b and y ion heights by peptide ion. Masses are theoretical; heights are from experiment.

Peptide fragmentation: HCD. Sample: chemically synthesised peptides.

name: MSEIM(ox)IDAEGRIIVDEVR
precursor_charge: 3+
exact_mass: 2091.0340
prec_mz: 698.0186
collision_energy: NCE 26
mz_values: [175.119,219.080,274.187,348.122,528.812,593.333,608.242,617.325,628.852,686.365,742.907,816.425,872.967,937.488,981.004]
intensity_values: [77,154,154,230,154,154,77,77,307,615,768,999,538,461,615]
label: ["y1","b2","y2","b3","y9++","y10++","b5","y5","y11++","y12++","y13++","y14++","y15++","y16++","y17++"]

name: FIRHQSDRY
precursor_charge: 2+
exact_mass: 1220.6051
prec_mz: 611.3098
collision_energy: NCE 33
mz_values: [261.160,338.182,403.183,417.261,520.773,554.320,668.300,682.378,805.359,884.437]
intensity_values: [120,829,170,470,729,200,290,160,739,999]
label: ["b2","y2","y6++","b3","b8++","b4","y5","b5","y6","b7"]

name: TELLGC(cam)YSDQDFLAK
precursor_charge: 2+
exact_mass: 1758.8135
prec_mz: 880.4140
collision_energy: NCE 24
mz_values: [147.113,218.150,231.098,331.234,344.182,457.266,478.302,514.287,593.329,623.774,652.285,674.318,708.827,721.388,765.369,829.890,836.415,837.381,923.447,1039.440,1086.510,1167.499,1246.541,1282.526,1303.562,1416.646,1429.594,1529.730,1542.678]
intensity_values: [40,130,440,90,769,170,60,50,50,20,40,50,180,60,370,20,90,40,330,20,310,20,260,30,999,240,30,70,20]
label: ["y1","y2","b2","y3","b3","b4","y4","b5","y5","y10++","y11++","b6","y12++","y6","y13++","y14++","y7","b7","y8","b9","y9","b10","y10","b11","y11","y12","b12","y13","b13"]

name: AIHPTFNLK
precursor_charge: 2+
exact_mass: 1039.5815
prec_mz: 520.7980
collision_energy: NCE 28
mz_values: [147.113,185.128,260.197,322.187,360.208,374.240,391.203,428.737,485.279,520.288,521.308,622.356,667.356,719.409,781.399,856.468,894.483]
intensity_values: [70,30,30,639,60,30,20,999,20,20,460,50,10,999,60,90,30]
label: ["y1","b2","y2","b3","y6++","y3","b7++","y7++","y8++","b5","y4","y5","b6","y6","b7","y7","b8"]

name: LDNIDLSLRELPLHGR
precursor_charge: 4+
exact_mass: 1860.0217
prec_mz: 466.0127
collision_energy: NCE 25
mz_values: [185.103,229.118,232.140,290.172,343.161,346.714,369.199,393.232,430.926,456.245,469.269,482.283,489.286,506.963,544.978,545.828,571.272,579.336,583.320,585.312,589.344,645.886,703.399,759.941,1169.616]
intensity_values: [40,250,30,130,120,50,90,40,100,20,240,40,20,150,180,40,10,300,190,20,240,260,999,220,20]
label: ["y3++","b2","y2","y5++","b3","y6++","y3","y10+++","y11+++","b4","y12+++","y4","y8++","y13+++","y14+++","y9++","b5","y5","y15+++","b10++","y10++","y11++","y12++","y13++","b10"]

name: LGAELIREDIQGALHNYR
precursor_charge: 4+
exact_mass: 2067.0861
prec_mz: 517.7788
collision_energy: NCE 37
mz_values: [171.113,175.119,242.150,295.146,338.182,351.688,371.193,387.206,415.717,452.225,479.746,484.277,491.252,499.269,528.946,536.288,566.641,589.284,609.655,633.334,652.341,702.368,736.374,773.405,792.916,830.427,849.458,913.979,958.485,997.531,1071.569,1110.615,1238.674,1315.639,1366.733]
intensity_values: [440,180,100,659,140,190,120,70,180,599,30,20,20,40,30,50,90,999,80,70,130,460,110,200,230,939,260,200,210,280,40,10,10,20,40]
label: ["b2","y1","b3","y4++","y2","y5++","b4","y6++","y7++","y3","y8++","b5","y12+++","b9++","y13+++","y9++","y14+++","y4","y15+++","y16+++","y17+++","y5","y12++","y6","y13++","y7","y14++","y15++","y8","b9","y9","b10","b11","y11","b13"]

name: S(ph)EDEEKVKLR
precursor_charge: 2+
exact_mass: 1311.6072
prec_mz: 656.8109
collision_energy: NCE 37
mz_values: [175.119,288.203,322.234,386.756,412.075,416.298,451.277,508.790,515.366,573.312,643.461,772.504,901.547,1016.573,1145.616]
intensity_values: [599,360,100,110,30,789,200,450,999,120,809,629,659,300,40]
label: ["y1","y2","y5++","y6++","b3","y3","y7++","y8++","y4","y9++","y5","y6","y7","y8","y9"]

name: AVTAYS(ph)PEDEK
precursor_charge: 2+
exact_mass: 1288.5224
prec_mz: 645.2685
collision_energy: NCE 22
mz_values: [147.113,171.113,272.160,276.155,343.198,474.173,506.261,560.216,609.750,617.278,784.276,947.339,1018.377,1119.424]
intensity_values: [60,360,200,90,110,90,60,999,50,110,270,390,270,639]
label: ["y1","b2","b3","y2","b4","y7++","b5","y9++","y10++","y5","y6","y7","y8","y9"]

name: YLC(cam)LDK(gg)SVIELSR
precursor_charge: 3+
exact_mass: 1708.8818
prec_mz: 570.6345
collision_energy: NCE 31
mz_values: [175.119,262.151,277.155,309.184,375.235,437.185,504.278,523.304,550.269,580.817,617.362,637.359,716.430,717.375,773.917,803.462,994.466,1045.600,1093.535,1160.627]
intensity_values: [120,70,200,60,250,120,599,60,30,60,999,60,200,310,50,310,40,50,40,90]
label: ["y1","y2","b2","y5++","y3","b3","y4","y8++","b4","y9++","y5","y10++","y6","y11++","y12++","y7","b7","y8","b8","y9"]

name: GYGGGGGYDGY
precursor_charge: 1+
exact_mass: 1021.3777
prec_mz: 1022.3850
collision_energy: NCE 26
mz_values: [182.081,221.092,239.103,278.114,335.135,354.130,392.156,449.178,506.199,517.193,574.214,631.236,669.263,688.257,745.279,784.290,802.300,841.311,965.364]
intensity_values: [50,60,70,60,100,180,170,380,240,160,170,240,420,300,310,999,919,200,80]
label: ["y1","b2","y2","b3","b4","y3","b5","b6","b7","y4","y5","y6","b8","y7","y8","b9","y9","b10","y10"]

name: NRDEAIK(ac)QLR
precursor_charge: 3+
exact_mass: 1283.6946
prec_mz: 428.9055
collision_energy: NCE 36
mz_values: [175.119,258.114,271.151,288.203,293.687,386.178,416.262,515.221,586.258,586.367,699.342]
intensity_values: [380,20,70,150,40,150,490,759,749,999,100]
label: ["y1","b4++","b2","y2","y4++","b3","y3","b4","b5","y4","b6"]

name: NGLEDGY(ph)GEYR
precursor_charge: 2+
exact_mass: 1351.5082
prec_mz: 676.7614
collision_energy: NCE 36
mz_values: [172.072,175.119,285.156,338.182,412.652,414.198,467.225,524.246,767.276,824.297,939.324,1068.367,1181.451,1238.473]
intensity_values: [709,310,460,460,40,10,30,270,120,999,729,360,60,20]
label: ["b2","y1","b3","y2","y6++","b4","y3","y4","y5","y6","y7","y8","y9","y10"]